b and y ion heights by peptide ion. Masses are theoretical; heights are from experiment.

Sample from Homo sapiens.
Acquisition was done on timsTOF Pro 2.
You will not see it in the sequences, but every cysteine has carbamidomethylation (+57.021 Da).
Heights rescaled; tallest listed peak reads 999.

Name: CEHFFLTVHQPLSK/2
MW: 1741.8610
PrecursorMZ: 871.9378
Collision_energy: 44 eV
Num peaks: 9
427.139 699 b_3
444.282 893 y_4
574.208 681 b_4
721.276 469 b_5
808.468 628 y_7
834.360 336 b_6
935.408 362 b_7
1022.599 999 y_9
1299.594 230 b_10

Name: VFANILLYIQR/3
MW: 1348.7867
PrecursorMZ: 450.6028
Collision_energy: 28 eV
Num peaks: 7
303.178 999 y_2
416.262 301 y_3
432.224 497 b_4
545.308 307 b_5
579.325 520 y_4
692.409 431 y_5
805.493 207 y_6

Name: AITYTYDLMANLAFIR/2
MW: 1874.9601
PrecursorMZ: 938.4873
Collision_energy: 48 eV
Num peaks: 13
286.176 467 b_3
288.203 999 y_2
435.271 816 y_3
449.239 687 b_4
506.309 697 y_4
733.436 752 y_6
804.473 614 y_7
828.377 532 b_7
935.513 513 y_8
1048.597 843 y_9
1163.624 605 y_10
1326.688 266 y_11
1427.735 495 y_12

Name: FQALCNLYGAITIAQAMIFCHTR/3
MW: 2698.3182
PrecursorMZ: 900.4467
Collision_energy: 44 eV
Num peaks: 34
276.134 999 b_2
276.167 225 y_2
347.171 718 b_3
460.255 253 b_4
482.728 473 y_7(2+)
573.256 169 y_4
582.276 309 y_9(2+)
620.286 245 b_5
674.337 321 y_11(2+)
720.325 245 y_5
724.860 538 y_12(2+)
734.329 177 b_6
781.403 429 y_13(2+)
816.921 349 y_14(2+)
833.409 301 y_6
845.432 381 y_15(2+)
847.413 197 b_7
926.964 281 y_16(2+)
964.449 281 y_7
983.505 461 y_17(2+)
1010.476 148 b_8
1035.486 445 y_8
1067.498 373 b_9
1120.542 742 y_19(2+)
1138.535 165 b_10
1163.545 269 y_9
1177.084 345 y_20(2+)
1212.587 357 b_21(2+)
1212.603 156 y_21(2+)
1234.582 277 y_10
1251.619 225 b_11
1347.666 108 y_11
1352.667 313 b_12
1448.714 173 y_12

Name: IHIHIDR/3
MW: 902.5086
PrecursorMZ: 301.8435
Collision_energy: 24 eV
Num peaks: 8
251.150 807 b_2
270.648 930 y_4(2+)
290.146 871 y_2
364.234 500 b_3
395.720 807 y_6(2+)
403.230 912 y_3
540.289 691 y_4
653.373 999 y_5

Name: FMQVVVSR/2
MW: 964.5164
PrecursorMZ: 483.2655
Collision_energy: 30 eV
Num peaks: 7
361.219 793 y_3
407.175 391 b_3
460.288 381 y_4
506.243 484 b_4
559.356 721 y_5
687.415 999 y_6
818.455 206 y_7

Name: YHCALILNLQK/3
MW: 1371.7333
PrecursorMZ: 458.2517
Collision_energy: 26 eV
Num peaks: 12
301.130 421 b_2
308.195 749 y_5(2+)
388.255 749 y_3
461.160 480 b_3
502.298 408 y_4
532.197 999 b_4
615.382 421 y_5
645.281 598 b_5
728.466 605 y_6
758.365 756 b_6
871.449 283 b_7
985.492 243 b_8

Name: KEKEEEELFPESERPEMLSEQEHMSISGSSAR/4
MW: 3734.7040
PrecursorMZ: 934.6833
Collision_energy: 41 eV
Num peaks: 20
508.251 999 b_8(2+)
516.748 979 y_10(2+)
564.274 538 y_6
581.269 641 y_11(2+)
644.325 565 b_5
677.358 338 y_7
709.820 641 y_13(2+)
764.390 262 y_8
802.870 475 b_13(2+)
880.921 599 b_14(2+)
895.430 586 y_9
902.410 338 b_7
988.446 668 y_18(2+)
1015.494 393 b_8
1032.489 331 y_10
1159.547 241 b_19(2+)
1288.097 772 b_21(2+)
1289.590 565 y_12
1352.618 455 b_22(2+)
1604.733 62 b_13

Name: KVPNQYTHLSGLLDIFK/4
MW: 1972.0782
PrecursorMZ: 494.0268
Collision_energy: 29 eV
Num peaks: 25
228.171 767 b_2
294.181 337 y_2
318.192 889 y_5(2+)
407.265 488 y_3
416.222 354 b_7(2+)
439.266 308 b_4
484.751 691 b_8(2+)
522.292 616 y_4
541.293 511 b_9(2+)
571.832 999 y_10(2+)
613.320 500 b_11(2+)
622.356 743 y_11(2+)
635.376 383 y_5
669.862 482 b_12(2+)
703.888 912 y_12(2+)
730.388 238 b_6
748.460 279 y_6
767.917 604 y_13(2+)
783.917 505 b_14(2+)
805.482 244 y_7
831.436 215 b_7
873.465 273 y_15(2+)
892.514 378 y_8
968.495 738 b_8
1005.598 349 y_9